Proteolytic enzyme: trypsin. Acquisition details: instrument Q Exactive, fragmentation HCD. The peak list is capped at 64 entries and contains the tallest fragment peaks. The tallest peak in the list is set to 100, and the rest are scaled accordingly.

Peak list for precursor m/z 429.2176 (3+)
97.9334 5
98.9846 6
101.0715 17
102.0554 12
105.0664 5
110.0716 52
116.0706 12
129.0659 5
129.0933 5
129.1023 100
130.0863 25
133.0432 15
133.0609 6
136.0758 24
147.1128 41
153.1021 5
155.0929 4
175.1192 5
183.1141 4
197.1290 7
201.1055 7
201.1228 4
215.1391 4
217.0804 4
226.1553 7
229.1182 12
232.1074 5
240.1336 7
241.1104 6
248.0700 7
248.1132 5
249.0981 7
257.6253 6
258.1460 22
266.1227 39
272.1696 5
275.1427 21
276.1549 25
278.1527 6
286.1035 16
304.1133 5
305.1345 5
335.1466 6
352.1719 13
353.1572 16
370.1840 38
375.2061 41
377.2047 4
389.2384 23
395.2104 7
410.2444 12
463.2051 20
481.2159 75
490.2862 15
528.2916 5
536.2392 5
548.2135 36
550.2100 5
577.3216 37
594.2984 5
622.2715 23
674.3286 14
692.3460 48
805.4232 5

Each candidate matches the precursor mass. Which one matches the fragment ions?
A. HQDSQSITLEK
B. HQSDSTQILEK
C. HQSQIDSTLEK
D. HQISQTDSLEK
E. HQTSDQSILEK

HQSQIDSTLEK, choice C. Series b and y, matched ions: 5 for A, 5 for B, 12 for C, 6 for D and 4 for E.

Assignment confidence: 99%
Ions assigned:
129.1023: y1-H2O
481.2159: b4
110.0716: imm(H)
692.3460: y6
147.1128: y1
266.1227: b2
577.3216: y5
130.0863: y1-NH3
276.1549: y2
389.2384: y3
258.1460: y2-H2O
463.2051: b4-H2O
101.0715: imm(Q)
353.1572: b3
286.1035: internal-DST-H2O
490.2862: y4
674.3286: y6-H2O
229.1182: internal-ID
102.0554: imm(E)
197.1290: internal-TL-H2O
249.0981: b2-NH3
335.1466: b3-H2O
241.1104: b4++
304.1133: internal-DST
594.2984: b5
805.4232: y7
248.1132: b2-H2O
232.1074: b4-H2O++
201.1228: internal-ID-CO
215.1391: internal-TL